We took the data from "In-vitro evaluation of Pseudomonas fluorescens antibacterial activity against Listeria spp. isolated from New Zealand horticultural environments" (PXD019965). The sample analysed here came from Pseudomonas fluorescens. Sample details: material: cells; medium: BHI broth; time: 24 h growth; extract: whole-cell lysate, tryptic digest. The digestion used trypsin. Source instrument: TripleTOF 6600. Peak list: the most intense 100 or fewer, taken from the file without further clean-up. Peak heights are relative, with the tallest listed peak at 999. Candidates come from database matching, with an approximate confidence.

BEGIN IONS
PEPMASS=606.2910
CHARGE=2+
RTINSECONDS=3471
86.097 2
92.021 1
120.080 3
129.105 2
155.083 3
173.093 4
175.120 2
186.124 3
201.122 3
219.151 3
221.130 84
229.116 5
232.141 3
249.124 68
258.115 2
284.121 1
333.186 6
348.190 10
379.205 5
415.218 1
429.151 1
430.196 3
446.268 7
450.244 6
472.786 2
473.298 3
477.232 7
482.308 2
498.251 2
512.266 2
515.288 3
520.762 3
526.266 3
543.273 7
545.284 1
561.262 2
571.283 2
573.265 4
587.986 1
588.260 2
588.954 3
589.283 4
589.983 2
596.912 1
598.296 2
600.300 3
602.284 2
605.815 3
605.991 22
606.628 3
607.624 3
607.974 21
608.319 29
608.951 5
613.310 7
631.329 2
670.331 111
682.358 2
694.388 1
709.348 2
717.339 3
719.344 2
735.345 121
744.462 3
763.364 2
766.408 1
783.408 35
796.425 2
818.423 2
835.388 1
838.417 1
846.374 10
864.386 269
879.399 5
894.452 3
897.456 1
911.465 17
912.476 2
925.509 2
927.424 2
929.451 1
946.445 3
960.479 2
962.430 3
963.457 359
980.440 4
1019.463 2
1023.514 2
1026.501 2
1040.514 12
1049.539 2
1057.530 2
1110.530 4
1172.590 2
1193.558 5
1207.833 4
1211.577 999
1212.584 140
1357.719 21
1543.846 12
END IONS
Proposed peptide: TFVEEC(+57.02)LTGR (0.90)
Modified residues: carbamidomethylation on C6; Formula: C51H82N14O18S; Theoretical neutral mass: 1210.5652 Da; Explained intensity: 83%; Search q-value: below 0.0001; Taxon: Pseudomonas fluorescens; Precursor neutral mass: 1210.567 Da
Assignments: 86.097 is Imm-L/I, 120.080 is Imm-F, 175.120 is y1, 201.122 is int. VE-CO, 221.130 is a2, 229.116 is int. VE, 232.141 is y2, 249.124 is b2, 333.186 is y3, 348.190 is b3, 446.268 is y4, 477.232 is b4, 588.260 is b5-H2O, 589.283 is y5-NH3, 717.339 is y6-H2O, 735.345 is y6, 846.374 is y7-H2O, 864.386 is y7, 879.399 is b7, 962.430 is b8-H2O, 963.457 is y8, 980.440 is b8, 1110.530 is y9, 1211.577 is prec, 1212.584 is prec isotope